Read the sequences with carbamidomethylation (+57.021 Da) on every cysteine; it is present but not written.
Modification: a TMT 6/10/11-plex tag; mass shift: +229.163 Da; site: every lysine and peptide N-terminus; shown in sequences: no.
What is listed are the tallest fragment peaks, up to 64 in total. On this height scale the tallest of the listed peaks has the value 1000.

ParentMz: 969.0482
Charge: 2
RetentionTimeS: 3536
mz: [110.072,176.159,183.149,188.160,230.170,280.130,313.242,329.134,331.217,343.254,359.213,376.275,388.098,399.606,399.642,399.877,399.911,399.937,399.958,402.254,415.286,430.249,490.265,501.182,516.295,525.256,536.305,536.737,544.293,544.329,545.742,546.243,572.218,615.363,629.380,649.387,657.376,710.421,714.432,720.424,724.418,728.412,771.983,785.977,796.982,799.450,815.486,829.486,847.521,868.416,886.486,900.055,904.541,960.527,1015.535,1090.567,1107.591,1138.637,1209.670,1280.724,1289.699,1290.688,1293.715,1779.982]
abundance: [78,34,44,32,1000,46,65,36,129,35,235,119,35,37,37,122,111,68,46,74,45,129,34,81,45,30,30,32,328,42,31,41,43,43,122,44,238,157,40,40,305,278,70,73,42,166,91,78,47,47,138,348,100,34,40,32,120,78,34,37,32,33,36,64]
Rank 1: EANLAASFGKPINF
Reliability: confident, 99%
Other candidates: none close
Elemental formula: C84[13C]8H143N19[15N]2O24
Calculated mass: 1936.0824 Da
Share of listed intensity explained: 61%
Bonds covered: 11 of 13
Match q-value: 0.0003
Protein match: Dihydrolipoyl dehydrogenase, mitochondrial (Dld, Q6P6R2)
Location: 496-509
Precursor neutral mass: 1936.082 Da
Order not shown by the fragments: P11-I12, N13-F14
Assigned peaks: 230.170 -> tag ion; 280.130 -> y2; 331.217 -> a1; 359.213 -> b1; 402.254 -> a2; 415.286 -> internal-GK; 430.249 -> b2; 490.265 -> y4; 516.295 -> a3; 544.293 -> b3; 629.380 -> a4; 649.387 -> internal-SFGK; 657.376 -> b4; 724.418 -> b10++; 728.412 -> b5; 799.450 -> b6; 829.486 -> b12++; 847.521 -> y5; 886.486 -> b7; 904.541 -> y6; 960.527 -> prec-NH3++; 1015.535 -> b8-H2O; 1090.567 -> b9; 1138.637 -> y8; 1209.670 -> y9; 1280.724 -> y10

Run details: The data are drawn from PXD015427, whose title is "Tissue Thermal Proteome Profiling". The sample was prepared from Rattus norvegicus. Cleaved with trypsin. Fragmentation by HCD; spectra measured on Q Exactive.